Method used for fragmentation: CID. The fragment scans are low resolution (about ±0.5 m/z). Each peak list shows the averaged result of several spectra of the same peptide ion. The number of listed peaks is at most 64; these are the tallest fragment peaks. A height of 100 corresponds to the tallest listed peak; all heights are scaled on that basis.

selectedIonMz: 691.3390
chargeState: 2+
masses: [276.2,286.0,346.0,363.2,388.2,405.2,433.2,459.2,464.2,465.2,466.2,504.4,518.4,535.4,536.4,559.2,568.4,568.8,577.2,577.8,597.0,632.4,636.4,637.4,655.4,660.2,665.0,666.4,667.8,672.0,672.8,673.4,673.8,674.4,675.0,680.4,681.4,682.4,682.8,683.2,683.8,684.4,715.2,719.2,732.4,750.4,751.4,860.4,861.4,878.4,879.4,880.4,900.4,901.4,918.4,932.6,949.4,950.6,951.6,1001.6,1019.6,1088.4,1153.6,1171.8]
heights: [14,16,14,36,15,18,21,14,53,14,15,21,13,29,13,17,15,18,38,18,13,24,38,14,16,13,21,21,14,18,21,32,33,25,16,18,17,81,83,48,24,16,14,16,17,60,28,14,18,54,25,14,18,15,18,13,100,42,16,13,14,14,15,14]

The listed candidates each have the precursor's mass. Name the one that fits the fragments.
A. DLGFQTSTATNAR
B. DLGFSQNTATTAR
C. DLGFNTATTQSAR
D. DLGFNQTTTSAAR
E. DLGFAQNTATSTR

Answer: E
The matched b and y ions number 5 for A, 5 for B, 6 for C, 6 for D and 16 for E.

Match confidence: high
Peak labels: [(276.2, "y2"), (286.0, "b3"), (363.2, "y3"), (405.2, "a4"), (433.2, "b4"), (464.2, "y4"), (465.2, "y4 iso1"), (504.4, "b5"), (535.4, "y5"), (536.4, "y5 iso1"), (577.2, "y11++"), (632.4, "b6"), (636.4, "y6"), (637.4, "y6 iso1"), (682.8, "parent-H2O++"), (732.4, "y7-H2O"), (750.4, "y7"), (751.4, "y7 iso1"), (860.4, "y8-H2O"), (861.4, "y8-NH3"), (878.4, "y8"), (879.4, "y8 iso1"), (900.4, "b9-H2O"), (918.4, "b9"), (949.4, "y9"), (950.6, "y9 iso1"), (1019.6, "b10"), (1153.6, "y11")]